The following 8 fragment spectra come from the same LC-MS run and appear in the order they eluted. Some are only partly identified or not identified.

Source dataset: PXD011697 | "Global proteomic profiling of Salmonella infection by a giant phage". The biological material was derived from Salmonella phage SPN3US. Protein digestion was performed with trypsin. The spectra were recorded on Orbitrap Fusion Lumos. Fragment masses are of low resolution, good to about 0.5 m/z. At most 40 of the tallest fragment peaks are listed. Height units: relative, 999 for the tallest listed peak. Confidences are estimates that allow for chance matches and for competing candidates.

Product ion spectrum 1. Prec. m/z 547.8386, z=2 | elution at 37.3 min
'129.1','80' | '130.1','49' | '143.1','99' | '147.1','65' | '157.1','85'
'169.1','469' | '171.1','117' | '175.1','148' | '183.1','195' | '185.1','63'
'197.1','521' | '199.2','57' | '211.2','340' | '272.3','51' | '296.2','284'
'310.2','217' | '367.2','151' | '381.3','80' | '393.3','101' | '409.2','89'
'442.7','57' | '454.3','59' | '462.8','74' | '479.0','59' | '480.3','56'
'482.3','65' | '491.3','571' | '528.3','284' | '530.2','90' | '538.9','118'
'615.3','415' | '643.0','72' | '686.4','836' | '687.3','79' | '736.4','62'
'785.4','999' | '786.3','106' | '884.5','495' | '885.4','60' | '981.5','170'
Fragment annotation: [(175.1, "y_1"), (528.3, "y_4"), (615.3, "y_5"), (686.4, "y_6"), (785.4, "y_7"), (393.3, "y_7^2"), (884.5, "y_8"), (442.7, "y_8^2"), (981.5, "y_9"), (491.3, "y_9^2"), (211.2, "b_2"), (310.2, "b_3"), (409.2, "b_4"), (480.3, "b_5"), (157.1, "y_1-H2O"), (482.3, "y_9-H2O^2"), (183.1, "a_2"), (381.3, "a_4"), (538.9, "p-H2O^2"), (687.3, "y_6 13C"), (786.3, "y_7 13C"), (885.4, "y_8 13C")]
Match: IPVVASPK(+57.02)AR
Match probability: 0.70

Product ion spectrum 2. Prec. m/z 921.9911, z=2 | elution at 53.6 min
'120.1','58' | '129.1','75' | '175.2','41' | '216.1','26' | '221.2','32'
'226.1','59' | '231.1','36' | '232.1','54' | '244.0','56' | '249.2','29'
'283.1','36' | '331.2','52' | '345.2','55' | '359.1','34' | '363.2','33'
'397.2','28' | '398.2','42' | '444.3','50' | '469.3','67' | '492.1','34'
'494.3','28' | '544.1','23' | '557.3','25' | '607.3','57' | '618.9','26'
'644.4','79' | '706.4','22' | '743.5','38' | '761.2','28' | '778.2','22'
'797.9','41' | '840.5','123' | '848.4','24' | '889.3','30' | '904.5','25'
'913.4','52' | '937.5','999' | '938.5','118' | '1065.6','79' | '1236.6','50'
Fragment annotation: [(175.2, "y_1"), (232.1, "y_2"), (331.2, "y_3"), (444.3, "y_4"), (557.3, "y_5"), (644.4, "y_6"), (743.5, "y_7"), (840.5, "y_8"), (937.5, "y_9"), (469.3, "y_9^2"), (1065.6, "y_10"), (1236.6, "y_12"), (618.9, "y_12^2"), (848.4, "y_16^2"), (249.2, "b_2"), (363.2, "b_3"), (492.1, "b_4"), (607.3, "b_5"), (778.2, "b_7"), (231.1, "b_2-H2O"), (345.2, "b_3-H2O"), (761.2, "b_7-NH3"), (889.3, "b_8-NH3"), (221.2, "a_2"), (938.5, "y_9 13C")]
Match: FTNEN(+0.98)GNKPPVSLIVGR
Match probability: 0.99
Error: +2.2 ppm
Cleavages seen: 15 of 16
Organism: Salmonella phage

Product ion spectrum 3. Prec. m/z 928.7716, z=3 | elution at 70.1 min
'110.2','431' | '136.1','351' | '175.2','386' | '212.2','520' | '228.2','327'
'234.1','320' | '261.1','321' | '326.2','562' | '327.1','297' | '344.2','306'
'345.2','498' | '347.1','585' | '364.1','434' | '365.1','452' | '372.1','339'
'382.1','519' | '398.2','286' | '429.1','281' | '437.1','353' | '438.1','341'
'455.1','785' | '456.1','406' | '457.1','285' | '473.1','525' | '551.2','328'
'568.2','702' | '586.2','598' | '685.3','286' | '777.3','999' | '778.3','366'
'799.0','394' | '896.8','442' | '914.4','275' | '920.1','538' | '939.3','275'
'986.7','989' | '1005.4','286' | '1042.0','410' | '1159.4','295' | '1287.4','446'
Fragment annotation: [(175.2, "y_1"), (777.3, "y_6"), (914.4, "y_7"), (1159.4, "y_10"), (986.7, "y_18^2"), (212.2, "b_2"), (372.1, "b_3"), (473.1, "b_4"), (586.2, "b_5"), (685.3, "b_6"), (568.2, "b_5-H2O"), (1005.4, "b_9-H2O"), (344.2, "a_3"), (1287.4, "y_12 or y_23^2"), (110.2, "imm H"), (778.3, "y_6 13C")]
Match: (+26.02)-QGC(+57.02)TIVQPLDMEVGAGTSHPMTC(+57.02)LR
Match probability: 0.40

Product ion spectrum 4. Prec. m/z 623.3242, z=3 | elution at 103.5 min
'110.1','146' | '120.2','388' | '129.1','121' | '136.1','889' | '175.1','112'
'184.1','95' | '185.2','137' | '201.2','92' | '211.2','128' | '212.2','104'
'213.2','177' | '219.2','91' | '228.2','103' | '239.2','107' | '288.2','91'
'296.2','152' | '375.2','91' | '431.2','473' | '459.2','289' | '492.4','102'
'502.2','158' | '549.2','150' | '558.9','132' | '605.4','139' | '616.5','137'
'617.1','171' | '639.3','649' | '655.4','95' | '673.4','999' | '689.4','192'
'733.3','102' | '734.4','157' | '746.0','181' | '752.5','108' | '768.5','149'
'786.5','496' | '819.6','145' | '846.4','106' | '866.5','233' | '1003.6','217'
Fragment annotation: [(175.1, "y_1"), (639.3, "y_5"), (866.5, "y_7"), (1003.6, "y_8"), (689.4, "y_11^2"), (746.0, "y_12^2"), (819.6, "y_13^2"), (605.4, "b_5"), (213.2, "b_2-H2O"), (502.2, "y_8^2 or b_8^2"), (558.9, "y_9^2 or b_9^2"), (734.4, "b_6-H2O or y_6-H2O"), (752.5, "y_6 or b_6"), (110.1, "imm H"), (120.2, "imm F"), (136.1, "imm Y")]
Match: Q(+0.98)TFINFLHNLPFYGR
Match probability: 0.40
Other candidates: QTFINFLHNLPFYGR via the M+1 peak (confidence 0.35); QTFIN(+0.98)FLHNLPFYGR (confidence 0.20)

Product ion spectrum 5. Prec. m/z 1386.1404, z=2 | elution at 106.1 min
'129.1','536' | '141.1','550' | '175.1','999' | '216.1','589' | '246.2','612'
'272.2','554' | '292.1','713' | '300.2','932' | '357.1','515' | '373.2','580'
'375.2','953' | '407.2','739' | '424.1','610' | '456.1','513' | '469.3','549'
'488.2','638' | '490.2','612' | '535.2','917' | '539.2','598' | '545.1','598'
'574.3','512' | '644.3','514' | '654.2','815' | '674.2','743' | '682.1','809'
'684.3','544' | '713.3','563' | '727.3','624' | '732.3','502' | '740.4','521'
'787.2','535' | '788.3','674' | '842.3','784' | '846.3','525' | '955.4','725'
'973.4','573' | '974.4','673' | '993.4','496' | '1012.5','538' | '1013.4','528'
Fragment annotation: [(175.1, "y_1"), (246.2, "y_2"), (375.2, "y_3"), (490.2, "y_4"), (732.3, "y_6"), (846.3, "y_7"), (993.4, "y_8"), (300.2, "b_2"), (787.2, "b_7"), (973.4, "b_9"), (955.4, "b_9-H2O"), (272.2, "a_2"), (373.2, "a_3")]
Match: LWTDGVDGEPISLYC(+57.02)AFNELDEAR via the M+1 peak
Match probability: 0.90
Cleavages seen: 10 of 23

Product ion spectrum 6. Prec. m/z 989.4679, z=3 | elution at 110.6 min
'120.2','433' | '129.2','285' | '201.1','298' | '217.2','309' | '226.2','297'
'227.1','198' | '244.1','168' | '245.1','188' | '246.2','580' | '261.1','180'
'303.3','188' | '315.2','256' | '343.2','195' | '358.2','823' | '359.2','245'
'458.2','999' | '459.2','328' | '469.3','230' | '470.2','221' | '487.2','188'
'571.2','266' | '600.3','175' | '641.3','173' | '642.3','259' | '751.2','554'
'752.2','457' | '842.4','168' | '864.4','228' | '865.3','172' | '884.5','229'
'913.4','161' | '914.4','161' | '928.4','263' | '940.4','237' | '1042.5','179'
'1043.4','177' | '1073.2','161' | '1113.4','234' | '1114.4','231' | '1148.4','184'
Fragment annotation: [(261.1, "y_2"), (358.2, "y_3"), (487.2, "y_4"), (600.3, "y_5"), (928.4, "y_8"), (245.1, "b_2"), (129.2, "y_1-H2O"), (469.3, "y_4-H2O"), (217.2, "a_2"), (244.1, "y_2-NH3 or y_4^2"), (120.2, "imm F"), (359.2, "y_3 13C")]
Match: FPEGTSEEQ(+0.98)VDKTVDDFINDVIEPNK
Match probability: 0.20
Other candidates: FPEGTSEEQVDKTVDDFIN(+0.98)DVIEPNK (confidence 0.15); FPEGTSEEQVDKTVDDFINDVIEPNK via the M+1 peak (confidence 0.10)

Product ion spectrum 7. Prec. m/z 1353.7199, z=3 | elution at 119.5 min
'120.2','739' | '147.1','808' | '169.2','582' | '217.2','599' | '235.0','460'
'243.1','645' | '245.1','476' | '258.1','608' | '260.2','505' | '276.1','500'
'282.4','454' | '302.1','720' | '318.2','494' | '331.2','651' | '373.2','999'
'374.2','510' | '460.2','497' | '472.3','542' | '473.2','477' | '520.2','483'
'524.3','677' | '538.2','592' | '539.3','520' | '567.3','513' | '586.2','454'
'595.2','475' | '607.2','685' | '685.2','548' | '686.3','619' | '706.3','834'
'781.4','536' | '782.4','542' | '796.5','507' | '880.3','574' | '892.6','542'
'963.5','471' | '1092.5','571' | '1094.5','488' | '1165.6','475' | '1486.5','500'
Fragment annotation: [(147.1, "y_1"), (260.2, "y_2"), (331.2, "y_3"), (460.2, "y_4"), (607.2, "y_5"), (706.3, "y_6"), (892.6, "y_8"), (963.5, "y_9"), (1092.5, "y_10"), (1486.5, "y_14"), (235.0, "b_2"), (1165.6, "b_21^2"), (120.2, "imm F")]
Match: SM(+15.99)TVTTMGQRPTKPLPFQVNVIEPAILEAGEVFEAIK via the M+1 peak
Match probability: 0.65
Other candidates: SMTVTTM(+15.99)GQRPTKPLPFQVNVIEPAILEAGEVFEAIK via the M+1 peak (confidence 0.25)
The fragments leave the site open.
Organism: Salmonella phage

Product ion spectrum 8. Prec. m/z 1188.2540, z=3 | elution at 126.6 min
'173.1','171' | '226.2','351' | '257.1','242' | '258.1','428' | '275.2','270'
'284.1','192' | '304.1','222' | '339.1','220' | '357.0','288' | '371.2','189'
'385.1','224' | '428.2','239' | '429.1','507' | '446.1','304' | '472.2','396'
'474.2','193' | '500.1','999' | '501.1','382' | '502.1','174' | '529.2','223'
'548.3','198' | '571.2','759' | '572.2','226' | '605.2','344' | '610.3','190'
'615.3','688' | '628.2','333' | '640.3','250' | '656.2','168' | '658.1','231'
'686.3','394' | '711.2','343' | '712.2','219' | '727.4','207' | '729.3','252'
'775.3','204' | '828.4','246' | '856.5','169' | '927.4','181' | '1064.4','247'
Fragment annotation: [(275.2, "y_2"), (548.3, "y_5"), (605.2, "y_6"), (775.3, "y_8"), (257.1, "y_2-H2O"), (284.1, "b_3-H2O"), (385.1, "b_4-H2O"), (727.4, "b_8-H2O"), (828.4, "b_9-H2O")]
Match: VSDTAATVTGYAD(+14.02)TTIALDNSTFKASATGLGGTDQK
Match probability: 0.25
Other candidates: VSDTAATVTGYADTTIALD(+14.02)NSTFKASATGLGGTDQK (confidence 0.05); VSDTAATVTGYADTTIALDNSTFK(+14.02)ASATGLGGTDQK (confidence 0.05)
The fragments leave the site open.